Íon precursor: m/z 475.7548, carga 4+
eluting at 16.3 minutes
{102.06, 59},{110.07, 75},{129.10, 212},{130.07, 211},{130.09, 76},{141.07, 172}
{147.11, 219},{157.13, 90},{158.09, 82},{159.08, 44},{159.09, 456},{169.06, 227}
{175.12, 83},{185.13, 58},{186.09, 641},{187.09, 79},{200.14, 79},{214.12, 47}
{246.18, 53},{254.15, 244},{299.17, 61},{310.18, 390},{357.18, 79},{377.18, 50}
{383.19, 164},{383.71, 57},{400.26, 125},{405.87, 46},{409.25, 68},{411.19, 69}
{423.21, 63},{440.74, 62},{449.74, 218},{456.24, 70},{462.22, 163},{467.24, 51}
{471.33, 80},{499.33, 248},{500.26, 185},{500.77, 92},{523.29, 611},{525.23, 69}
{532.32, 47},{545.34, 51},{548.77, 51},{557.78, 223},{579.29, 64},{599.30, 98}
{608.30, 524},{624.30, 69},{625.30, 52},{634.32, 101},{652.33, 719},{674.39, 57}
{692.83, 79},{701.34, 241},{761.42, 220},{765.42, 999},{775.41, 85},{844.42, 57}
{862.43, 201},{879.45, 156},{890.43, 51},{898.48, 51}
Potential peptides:
  KLTGVWTDTHSEELKR, 99%
PTMs: none
Formula: C83H134N24O27
Calculated mass: 1898.9850 Da
Error: +2.7 ppm
Backbone bonds with an ion: 9 of 15
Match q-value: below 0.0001
From protein: Translation initiation factor 2 subunit gamma (eif2g, Q6LXY6)
Residues: 27-42
Precursor neutral mass: 1898.990 Da
Order not shown by the fragments: K1-G4, D8-T9, E13-K15
Matched peaks:
m/z 102.06: E immonium
m/z 110.07: H immonium
m/z 158.09: y1-NH3
m/z 159.09: W immonium
m/z 175.12: y1
m/z 200.14: y3-NH3++
m/z 400.26: b4
m/z 405.87: y10+++
m/z 440.74: y7-H2O++
m/z 449.74: y7++
m/z 471.33: a5
m/z 499.33: b5
m/z 545.34: y4
m/z 548.77: y9-H2O++
m/z 557.78: y9++
m/z 599.30: y10-H2O++
m/z 608.30: y10++
m/z 674.39: y5
m/z 692.83: y11-NH3++
m/z 701.34: y11++
m/z 761.42: y6
m/z 898.48: y7
Another precursor seems to contribute: ANLENVYK (2+, m/z 475.75): y1 147.11, b2 186.09, b3 299.17, y2 310.18, y3 409.25, y4 523.29, y5 652.33, y6 765.42, y7 879.45

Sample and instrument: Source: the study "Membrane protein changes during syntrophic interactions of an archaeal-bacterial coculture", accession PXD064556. The study covers Nitratidesulfovibrio vulgaris str. Hildenborough and Methanococcus maripaludis S2. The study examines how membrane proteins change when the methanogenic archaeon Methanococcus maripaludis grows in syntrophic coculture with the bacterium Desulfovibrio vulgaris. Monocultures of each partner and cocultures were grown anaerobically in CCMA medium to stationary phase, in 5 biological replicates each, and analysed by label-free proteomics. Recorded for this sample: treatment: monoculture; material: whole cells; medium: CCMA medium, anaerobic, 37 °C; time: stationary phase. The protein sample was treated with trypsin for digestion. These are HCD spectra acquired on Orbitrap Exploris 480.